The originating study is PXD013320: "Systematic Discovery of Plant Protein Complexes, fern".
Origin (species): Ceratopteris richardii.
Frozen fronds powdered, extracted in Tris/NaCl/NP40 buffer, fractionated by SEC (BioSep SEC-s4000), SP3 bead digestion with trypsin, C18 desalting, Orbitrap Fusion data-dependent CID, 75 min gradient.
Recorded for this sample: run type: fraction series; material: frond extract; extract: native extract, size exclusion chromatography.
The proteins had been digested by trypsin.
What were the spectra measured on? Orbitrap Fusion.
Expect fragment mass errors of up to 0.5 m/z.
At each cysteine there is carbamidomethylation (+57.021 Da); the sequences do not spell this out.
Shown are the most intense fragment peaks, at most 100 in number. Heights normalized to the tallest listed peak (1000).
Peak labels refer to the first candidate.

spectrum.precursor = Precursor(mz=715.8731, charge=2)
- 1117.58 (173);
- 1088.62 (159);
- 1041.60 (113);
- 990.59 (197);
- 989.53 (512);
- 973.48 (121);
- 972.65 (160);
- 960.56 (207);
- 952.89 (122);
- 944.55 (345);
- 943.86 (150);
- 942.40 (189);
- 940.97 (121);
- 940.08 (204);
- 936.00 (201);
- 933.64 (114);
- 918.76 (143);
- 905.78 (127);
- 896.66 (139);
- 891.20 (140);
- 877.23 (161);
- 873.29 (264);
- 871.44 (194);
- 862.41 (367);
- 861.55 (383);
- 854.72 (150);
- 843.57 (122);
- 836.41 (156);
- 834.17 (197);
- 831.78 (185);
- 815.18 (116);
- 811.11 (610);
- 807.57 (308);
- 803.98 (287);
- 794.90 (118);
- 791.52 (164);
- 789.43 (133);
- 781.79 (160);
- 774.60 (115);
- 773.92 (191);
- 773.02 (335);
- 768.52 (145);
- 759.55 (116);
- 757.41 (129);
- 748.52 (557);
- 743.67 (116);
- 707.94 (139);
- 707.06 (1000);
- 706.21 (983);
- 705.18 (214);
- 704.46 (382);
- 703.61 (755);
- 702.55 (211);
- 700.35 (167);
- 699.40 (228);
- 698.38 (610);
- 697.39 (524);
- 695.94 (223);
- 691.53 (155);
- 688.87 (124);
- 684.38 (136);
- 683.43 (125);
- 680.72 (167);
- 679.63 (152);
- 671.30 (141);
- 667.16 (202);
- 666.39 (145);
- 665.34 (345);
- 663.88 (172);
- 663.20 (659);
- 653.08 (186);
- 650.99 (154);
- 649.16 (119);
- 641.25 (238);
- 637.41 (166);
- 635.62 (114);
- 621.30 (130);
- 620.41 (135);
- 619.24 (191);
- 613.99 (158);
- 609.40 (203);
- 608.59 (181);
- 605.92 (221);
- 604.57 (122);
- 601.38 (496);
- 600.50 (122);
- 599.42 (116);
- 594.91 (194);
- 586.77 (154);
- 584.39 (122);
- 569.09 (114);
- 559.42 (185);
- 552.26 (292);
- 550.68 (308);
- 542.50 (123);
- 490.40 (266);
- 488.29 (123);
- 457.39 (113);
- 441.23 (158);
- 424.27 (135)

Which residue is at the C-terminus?
K = lysine.

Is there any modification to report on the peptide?
No, none.

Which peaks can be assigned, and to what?
424.27 b4-H2O
490.40 y4
552.26 b5-H2O
619.24 y5
683.43 b6
707.06 prec-H2O^2
748.52 y6
861.55 y7
989.53 y8
990.59 y8 M+1
1117.58 y9

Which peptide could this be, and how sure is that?
1. ELAQQIEEETLK: 0.99

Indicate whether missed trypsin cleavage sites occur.
Missed cleavages: none.

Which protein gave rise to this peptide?
DEAD-box ATP-dependent RNA helicase 21 (KP509_22G074000, A0A8T2S8C6), residues 385 to 396.

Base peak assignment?
The peak at m/z 707.06 is the ion prec-H2O^2, which here means the whole peptide after loss of water.